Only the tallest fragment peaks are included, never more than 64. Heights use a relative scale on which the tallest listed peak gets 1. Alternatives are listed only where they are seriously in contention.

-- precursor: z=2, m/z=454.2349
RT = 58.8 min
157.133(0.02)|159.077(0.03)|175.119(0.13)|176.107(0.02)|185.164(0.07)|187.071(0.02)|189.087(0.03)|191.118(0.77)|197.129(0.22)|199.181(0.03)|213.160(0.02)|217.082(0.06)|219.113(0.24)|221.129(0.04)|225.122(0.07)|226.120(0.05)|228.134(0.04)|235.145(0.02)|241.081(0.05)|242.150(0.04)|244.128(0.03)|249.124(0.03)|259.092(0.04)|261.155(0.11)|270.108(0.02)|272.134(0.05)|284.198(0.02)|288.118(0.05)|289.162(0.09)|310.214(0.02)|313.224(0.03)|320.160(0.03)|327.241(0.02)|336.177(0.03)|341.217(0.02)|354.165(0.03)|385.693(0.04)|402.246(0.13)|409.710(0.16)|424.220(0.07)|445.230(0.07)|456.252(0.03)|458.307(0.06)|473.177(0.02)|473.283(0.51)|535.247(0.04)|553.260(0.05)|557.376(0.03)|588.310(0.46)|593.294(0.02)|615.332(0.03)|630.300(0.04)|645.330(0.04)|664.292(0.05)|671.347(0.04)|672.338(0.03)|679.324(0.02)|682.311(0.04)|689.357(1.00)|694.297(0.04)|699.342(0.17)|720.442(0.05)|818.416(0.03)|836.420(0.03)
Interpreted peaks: y1 at 175.119; y2 at 289.162; y3 at 402.246; y4 at 473.283; y5 at 588.310; y6 at 689.357; y7 at 836.420; b2 at 219.113; b3 at 320.160; y2-NH3 at 272.134; y4-NH3 at 456.252; y6-H2O at 671.347; y6-H2O++ at 336.177; y7-H2O at 818.416; y7-H2O++ at 409.710; a2 at 191.118; precursor-H2O++ at 445.230; int(DA-CO) at 159.077; int(DA) at 187.071; int(TD-CO) at 189.087; int(TD) at 217.082; int(FT-CO) at 221.129; int(LN) at 228.134; int(FT) at 249.124; int(TDA-H2O) at 270.108; int(TDA) at 288.118
Possible sequences:
1. AFTDALNR	99%
Modified residues: none
Formula: C39H62N12O13
Matched intensity: 70%
Bonds covered: 7 of 7
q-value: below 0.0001
From protein: 2-isopropylmalate synthase (leuA, O67862)
Location: 493-500
Organism: Aquifex aeolicus
Neutral mass: 906.455 Da
Stretches of unproven order: none

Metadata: The sample material stems from Aquifex aeolicus. Sample conditions: strain: VF5; material: cells; medium: SME mineral medium with thiosulfate under H2/CO2; time: late exponential phase; extract: total protein extract (5% SDS), S-Trap digestion. The digest was prepared with trypsin. Acquired on Q Exactive with HCD.